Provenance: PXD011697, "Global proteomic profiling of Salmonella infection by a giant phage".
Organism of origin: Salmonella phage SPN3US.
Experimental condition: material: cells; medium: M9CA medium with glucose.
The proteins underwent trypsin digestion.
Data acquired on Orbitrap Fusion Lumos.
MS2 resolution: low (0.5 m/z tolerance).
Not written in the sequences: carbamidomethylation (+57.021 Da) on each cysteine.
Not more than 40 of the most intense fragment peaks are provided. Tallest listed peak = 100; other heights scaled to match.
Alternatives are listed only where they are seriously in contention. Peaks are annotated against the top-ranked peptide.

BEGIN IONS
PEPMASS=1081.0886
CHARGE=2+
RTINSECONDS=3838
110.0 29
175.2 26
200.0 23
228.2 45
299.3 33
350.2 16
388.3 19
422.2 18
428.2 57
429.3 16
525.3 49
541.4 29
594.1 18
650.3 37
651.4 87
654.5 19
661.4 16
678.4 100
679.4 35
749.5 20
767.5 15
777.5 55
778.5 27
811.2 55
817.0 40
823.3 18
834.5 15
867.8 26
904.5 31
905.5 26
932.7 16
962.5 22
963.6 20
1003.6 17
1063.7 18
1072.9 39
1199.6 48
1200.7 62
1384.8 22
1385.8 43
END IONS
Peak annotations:
110.0,imm(H)
175.2,y1
200.0,a2
228.2,b2
299.3,b3
388.3,y4
428.2,b4
429.3,b4 13C
525.3,y5
541.4,b5
650.3,a6
654.5,y6
661.4,b6-NH3
678.4,b6
679.4,b6 13C
749.5,a7
767.5,y7
777.5,b7
778.5,b7 13C
811.2,y15(2+)
834.5,b8
867.8,y16(2+)
904.5,y8
962.5,b9
1003.6,y9
1199.6,y11
1384.8,y13
Rank 1: NLAELHVGQPVVHLEHGVGR - 99%
Elemental formula: C95H153N31O27; Monoisotopic mass: 2160.1552 Da; Mass error: +3.4 ppm; Matched intensity: 68%; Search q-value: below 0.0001